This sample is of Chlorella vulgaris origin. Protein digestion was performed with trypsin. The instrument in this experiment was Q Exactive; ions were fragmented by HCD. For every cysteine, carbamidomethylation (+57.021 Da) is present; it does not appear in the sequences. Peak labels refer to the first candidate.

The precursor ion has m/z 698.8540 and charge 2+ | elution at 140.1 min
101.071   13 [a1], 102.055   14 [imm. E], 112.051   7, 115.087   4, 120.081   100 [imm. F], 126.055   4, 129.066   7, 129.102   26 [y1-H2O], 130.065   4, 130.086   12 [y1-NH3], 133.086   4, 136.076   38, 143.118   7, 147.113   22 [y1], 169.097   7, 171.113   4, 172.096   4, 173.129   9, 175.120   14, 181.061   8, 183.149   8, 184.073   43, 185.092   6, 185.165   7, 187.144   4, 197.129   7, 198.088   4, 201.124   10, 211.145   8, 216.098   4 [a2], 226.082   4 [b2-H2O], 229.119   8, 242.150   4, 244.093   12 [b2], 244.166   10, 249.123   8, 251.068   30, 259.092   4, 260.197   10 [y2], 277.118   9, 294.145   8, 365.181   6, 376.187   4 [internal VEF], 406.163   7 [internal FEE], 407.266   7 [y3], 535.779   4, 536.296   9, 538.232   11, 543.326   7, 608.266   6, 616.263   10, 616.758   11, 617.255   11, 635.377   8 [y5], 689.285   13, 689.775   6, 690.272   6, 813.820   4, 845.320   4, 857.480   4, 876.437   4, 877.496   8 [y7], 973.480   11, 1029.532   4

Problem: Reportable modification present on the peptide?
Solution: No, there is none to report.

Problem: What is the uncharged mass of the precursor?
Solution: Using (m/z − 1.00728) × 2, the mass is 1395.693 Da.

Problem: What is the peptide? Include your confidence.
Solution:
* QDFEEIVEFLK | firm